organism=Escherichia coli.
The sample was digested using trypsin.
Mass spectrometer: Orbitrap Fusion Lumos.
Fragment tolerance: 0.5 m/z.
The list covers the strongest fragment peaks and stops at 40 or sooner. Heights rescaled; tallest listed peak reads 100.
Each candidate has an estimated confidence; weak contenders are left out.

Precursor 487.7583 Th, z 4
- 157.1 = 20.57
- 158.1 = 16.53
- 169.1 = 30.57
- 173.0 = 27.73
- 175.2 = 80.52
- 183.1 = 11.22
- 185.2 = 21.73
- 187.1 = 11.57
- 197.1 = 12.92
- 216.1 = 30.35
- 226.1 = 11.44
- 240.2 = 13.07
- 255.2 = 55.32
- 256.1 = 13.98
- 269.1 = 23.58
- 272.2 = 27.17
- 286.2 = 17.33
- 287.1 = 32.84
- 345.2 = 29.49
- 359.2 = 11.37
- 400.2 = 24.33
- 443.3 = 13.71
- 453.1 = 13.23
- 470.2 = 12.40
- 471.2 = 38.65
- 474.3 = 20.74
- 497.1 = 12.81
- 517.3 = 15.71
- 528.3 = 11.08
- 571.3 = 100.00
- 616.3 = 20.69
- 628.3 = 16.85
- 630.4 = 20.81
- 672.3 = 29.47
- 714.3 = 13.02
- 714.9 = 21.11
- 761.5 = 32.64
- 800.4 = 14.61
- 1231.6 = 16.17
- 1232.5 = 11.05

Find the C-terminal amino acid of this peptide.
Arginine, symbol R.

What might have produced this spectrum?
TAGYKPVASGSEKTPEGLR
Assignment confidence: very strong, 99%

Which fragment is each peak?
571.3 -> y5 | 175.2 -> y1 | 345.2 -> y3 | 672.3 -> y6 | 173.0 -> b2 | 474.3 -> y4 | 616.3 -> y12^2+ or y18^3+ | 157.1 -> y1-H2O | 286.2 -> y5^2+ | 1231.6 -> y12 | 800.4 -> y7 | 714.3 -> y14^2+ | 197.1 -> b4^2+ | 359.2 -> b7^2+ | 528.3 -> y10-H2O^2+ | 1232.5 -> y12 13C